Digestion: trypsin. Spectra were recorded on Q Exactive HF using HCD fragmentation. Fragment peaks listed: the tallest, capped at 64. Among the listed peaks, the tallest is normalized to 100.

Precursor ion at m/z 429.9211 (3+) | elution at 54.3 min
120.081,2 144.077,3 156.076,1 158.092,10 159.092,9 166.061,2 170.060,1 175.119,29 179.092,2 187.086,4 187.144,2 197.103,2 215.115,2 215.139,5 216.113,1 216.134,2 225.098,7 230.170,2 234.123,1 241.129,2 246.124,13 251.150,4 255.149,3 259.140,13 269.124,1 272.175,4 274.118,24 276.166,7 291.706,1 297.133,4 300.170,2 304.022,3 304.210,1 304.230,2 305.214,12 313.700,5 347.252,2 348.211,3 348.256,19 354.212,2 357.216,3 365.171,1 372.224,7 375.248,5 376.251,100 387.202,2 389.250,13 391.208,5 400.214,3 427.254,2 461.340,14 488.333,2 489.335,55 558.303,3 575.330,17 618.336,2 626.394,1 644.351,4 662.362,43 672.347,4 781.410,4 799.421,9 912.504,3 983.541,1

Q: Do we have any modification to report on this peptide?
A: Yes. Mods: a TMTpro tag on the N-terminus.

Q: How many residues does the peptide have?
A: The peptide is 8 residues long.

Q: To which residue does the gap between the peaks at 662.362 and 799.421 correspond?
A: Peak-to-peak difference 137.059; matches histidine (H), residue mass 137.059.

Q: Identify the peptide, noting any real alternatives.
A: (+304.21)-AIHSWLTR [almost certain, 99%]

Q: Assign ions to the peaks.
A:
ion	m/z
y1	175.119
y2	276.166
y3	389.250
y4	575.330
y5	662.362
y6	799.421
y6 2+	400.214
y7	912.504
b1	376.251
b2	489.335
b3	626.394
b3 2+	313.700
b4 2+	357.216
y1-NH3	158.092
y2-NH3	259.140
y3-NH3	372.224
y4-NH3	558.303
y5-H2O	644.351
y6-H2O	781.410
y6-H2O 2+	391.208
b4-H2O 2+	348.211
a1	348.256
a2	461.340
internal LT-CO	187.144
internal HS-CO	197.103
internal LT	215.139
internal HS	225.098
internal SW-CO	246.124
internal IH	251.150
internal WL-CO	272.175
internal SW	274.118
internal WL	300.170
internal SWL	387.202
Imm-W	159.092
cleaved tag	305.214

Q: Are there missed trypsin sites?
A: No missed sites.

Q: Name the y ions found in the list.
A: y1, y2, y3, y4, y5, y6 and y7.